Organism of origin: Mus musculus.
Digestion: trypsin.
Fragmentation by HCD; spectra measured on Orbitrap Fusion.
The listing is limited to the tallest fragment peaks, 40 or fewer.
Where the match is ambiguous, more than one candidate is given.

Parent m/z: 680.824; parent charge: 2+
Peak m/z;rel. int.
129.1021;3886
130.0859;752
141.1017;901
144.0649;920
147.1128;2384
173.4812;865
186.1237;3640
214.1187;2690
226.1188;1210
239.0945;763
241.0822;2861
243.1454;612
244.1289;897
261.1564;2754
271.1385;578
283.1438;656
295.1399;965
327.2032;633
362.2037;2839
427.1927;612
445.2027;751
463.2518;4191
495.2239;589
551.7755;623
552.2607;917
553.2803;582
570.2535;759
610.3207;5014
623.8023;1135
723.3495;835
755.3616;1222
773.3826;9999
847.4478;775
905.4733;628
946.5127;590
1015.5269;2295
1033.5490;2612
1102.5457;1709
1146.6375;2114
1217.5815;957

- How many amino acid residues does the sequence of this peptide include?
  10 residues.

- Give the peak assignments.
  147.1128 → y1 +K
261.1564 → y2 +N
362.2037 → y3 +T
463.2518 → y4 +T
610.3207 → y5 +F
773.3826 → y6 +Y
1015.5269 → y7 +K[GG]
1102.5457 → y8 +S
551.7755 → y8 2+
1217.5815 → y9 +D
144.0649 → b1 +[Acetyl]-T
129.1021 → y1-H2O
130.0859 → y1-NH3
243.1454 → y2-H2O
244.1289 → y2-NH3
241.0822 → b2-H2O
570.2535 → b4-H2O
427.1927 → int DSK[GG]-H2O
445.2027 → int DSK[GG]
553.2803 → int K[GG]YF

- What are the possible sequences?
  #1 [Acetyl]-TDSK[GG]YFTTNK (99%)

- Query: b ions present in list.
  b1.

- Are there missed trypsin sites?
  There are none.